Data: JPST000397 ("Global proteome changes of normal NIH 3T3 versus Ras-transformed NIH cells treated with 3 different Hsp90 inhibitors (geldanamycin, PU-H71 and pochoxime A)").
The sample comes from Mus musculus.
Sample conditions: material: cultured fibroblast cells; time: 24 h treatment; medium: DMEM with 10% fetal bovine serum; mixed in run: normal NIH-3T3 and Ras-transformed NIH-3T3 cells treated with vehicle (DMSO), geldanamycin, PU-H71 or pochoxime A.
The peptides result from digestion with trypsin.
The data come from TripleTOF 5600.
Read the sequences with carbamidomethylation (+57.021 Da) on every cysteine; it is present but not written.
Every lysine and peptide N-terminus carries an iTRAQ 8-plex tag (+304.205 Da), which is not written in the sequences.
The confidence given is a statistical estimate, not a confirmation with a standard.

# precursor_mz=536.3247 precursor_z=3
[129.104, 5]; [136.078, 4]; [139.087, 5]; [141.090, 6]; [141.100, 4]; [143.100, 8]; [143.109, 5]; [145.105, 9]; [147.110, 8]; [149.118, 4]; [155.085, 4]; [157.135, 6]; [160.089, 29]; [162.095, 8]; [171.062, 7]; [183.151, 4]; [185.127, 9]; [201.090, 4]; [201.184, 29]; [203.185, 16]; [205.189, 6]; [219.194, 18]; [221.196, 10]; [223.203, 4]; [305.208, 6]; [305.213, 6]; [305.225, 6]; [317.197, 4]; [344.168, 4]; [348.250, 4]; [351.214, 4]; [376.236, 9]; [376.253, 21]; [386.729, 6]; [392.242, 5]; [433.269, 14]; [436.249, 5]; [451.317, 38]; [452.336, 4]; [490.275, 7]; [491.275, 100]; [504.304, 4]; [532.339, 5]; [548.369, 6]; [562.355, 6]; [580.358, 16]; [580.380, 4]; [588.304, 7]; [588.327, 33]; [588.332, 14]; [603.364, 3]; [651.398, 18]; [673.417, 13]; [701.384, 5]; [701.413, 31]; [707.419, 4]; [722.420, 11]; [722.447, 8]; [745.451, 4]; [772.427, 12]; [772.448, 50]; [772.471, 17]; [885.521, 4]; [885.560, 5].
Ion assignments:
451.32  y1 +K
580.36  y2 +E
651.40  y3 +A
376.25  b1 +A
491.28  b2 +D
588.33  b3 +P
701.41  b4 +L
772.45  b5 +A
885.52  b6 +L
562.36  y2-H2O
317.20  y3-H2O++
348.25  a1
673.42  a4
185.13  internal LA
305.21  whole tag
Assignment: ADPLALAAEK, 0.99
PTMs: only the fixed ones
Elemental formula: C58[13C]14H123N17[15N]2O21
Calculated mass: 1605.9551 Da
Mass error: -1.8 ppm
Cleavages seen: 9 of 9
Protein match: Mitochondrial 10-formyltetrahydrofolate dehydrogenase (Aldh1l2, Q8K009)
Location: 61-70
Observed mass: 1605.952 Da
Residues whose order the peaks leave open: none